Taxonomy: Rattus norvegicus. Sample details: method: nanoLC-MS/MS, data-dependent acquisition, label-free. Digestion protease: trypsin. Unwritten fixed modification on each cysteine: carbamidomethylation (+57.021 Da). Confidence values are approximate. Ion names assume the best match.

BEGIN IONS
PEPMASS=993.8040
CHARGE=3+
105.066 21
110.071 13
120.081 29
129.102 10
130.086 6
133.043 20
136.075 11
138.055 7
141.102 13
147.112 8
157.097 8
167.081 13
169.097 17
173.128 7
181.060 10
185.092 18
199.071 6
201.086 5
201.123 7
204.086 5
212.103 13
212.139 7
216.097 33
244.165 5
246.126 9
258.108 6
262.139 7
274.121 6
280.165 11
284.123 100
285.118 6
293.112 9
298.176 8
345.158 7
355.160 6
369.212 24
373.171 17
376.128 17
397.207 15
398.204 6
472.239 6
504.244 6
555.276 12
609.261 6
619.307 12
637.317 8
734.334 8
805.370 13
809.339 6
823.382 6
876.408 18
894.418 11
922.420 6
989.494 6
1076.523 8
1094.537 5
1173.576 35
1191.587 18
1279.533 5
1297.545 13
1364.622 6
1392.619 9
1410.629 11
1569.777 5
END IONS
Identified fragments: -
Best match: unidentified